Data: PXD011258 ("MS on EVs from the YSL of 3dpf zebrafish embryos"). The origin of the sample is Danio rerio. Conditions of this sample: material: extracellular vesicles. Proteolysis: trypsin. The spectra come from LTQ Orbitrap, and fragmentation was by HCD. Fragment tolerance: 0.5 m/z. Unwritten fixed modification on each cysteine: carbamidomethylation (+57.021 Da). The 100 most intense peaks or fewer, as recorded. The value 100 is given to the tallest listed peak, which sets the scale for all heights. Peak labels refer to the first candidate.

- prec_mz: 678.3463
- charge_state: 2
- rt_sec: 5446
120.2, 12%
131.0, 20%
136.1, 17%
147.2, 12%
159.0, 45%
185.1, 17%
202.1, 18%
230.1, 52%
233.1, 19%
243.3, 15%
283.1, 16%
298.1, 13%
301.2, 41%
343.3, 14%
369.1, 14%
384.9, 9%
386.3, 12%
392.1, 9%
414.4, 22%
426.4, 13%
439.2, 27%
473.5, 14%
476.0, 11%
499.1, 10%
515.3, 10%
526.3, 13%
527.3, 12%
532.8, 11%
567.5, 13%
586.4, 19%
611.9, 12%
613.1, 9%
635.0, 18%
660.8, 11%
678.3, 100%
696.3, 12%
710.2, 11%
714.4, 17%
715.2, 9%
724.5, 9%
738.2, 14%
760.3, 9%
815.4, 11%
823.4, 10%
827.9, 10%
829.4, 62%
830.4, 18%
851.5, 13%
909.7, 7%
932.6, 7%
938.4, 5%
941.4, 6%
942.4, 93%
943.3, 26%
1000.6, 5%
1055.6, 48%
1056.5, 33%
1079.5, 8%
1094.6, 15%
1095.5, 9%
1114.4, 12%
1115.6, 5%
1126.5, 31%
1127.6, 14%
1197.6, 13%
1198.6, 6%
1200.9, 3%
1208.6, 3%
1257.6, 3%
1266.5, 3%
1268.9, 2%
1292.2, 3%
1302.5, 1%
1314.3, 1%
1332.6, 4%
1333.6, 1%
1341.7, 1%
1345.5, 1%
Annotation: Imm-F (120.2), a2 (131.0), Imm-Y (136.1), y1 (147.2), b2 (159.0), a3 (202.1), b3 (230.1), b4-H2O (283.1), b4 (301.2), a5 (386.3), b5 (414.4), y3 (439.2), y4 (586.4), y11(2+) (635.0), y5-H2O (696.3), y5 (714.4), y5 iso1 (715.2), y6 (829.4), y6 iso1 (830.4), y7 (942.4), y7 iso1 (943.3), y8 (1055.6), y8 iso1 (1056.5), y9 (1126.5), y9 iso1 (1127.6), y10 (1197.6), y10 iso1 (1198.6), y11 (1268.9)
Top hit: SAAALLDQFYEK [near certain]
Error: +0.9 ppm; Cleavages seen: 10 of 11; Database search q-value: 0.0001; Species: Danio rerio; Precursor neutral mass: 1354.678 Da